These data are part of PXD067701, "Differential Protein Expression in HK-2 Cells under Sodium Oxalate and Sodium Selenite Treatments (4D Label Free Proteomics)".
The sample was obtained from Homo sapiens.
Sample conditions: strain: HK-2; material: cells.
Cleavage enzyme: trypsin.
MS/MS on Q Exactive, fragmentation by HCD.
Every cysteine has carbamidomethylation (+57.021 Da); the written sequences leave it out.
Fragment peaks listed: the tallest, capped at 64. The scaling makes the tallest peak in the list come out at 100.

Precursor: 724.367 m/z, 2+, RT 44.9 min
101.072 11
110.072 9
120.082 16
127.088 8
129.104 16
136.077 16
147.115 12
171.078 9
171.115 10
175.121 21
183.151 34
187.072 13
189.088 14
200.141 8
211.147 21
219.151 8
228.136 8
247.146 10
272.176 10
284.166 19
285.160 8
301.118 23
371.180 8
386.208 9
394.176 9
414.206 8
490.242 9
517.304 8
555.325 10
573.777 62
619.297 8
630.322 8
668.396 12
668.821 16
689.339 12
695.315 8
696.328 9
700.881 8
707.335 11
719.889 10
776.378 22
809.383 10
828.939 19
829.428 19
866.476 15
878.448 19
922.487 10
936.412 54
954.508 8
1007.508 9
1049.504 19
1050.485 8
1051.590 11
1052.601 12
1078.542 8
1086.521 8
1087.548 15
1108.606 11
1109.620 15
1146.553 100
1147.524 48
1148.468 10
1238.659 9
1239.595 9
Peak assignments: 101.072 (imm(Q)); 171.078 (b2-H2O); 175.121 (y1); 189.088 (b2); 284.166 (b3-H2O); 371.180 (int(PLC)); 490.242 (y3); 573.777 (y9 2+); 630.322 (y10 2+); 689.339 (y5); 776.378 (y6); 936.412 (y7); 1049.504 (y8); 1146.553 (y9)
Top hit: STIPLCSAQWER
Posterior probability: 0.99
Close rivals: none found
Elemental formula: C62H98N18O20S
Cleavages seen: 8 of 11
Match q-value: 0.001
Organism: Homo sapiens
Precursor neutral mass: 1446.719 Da
Stretches of unproven order: S1-T2, A8-Q9, W10-E11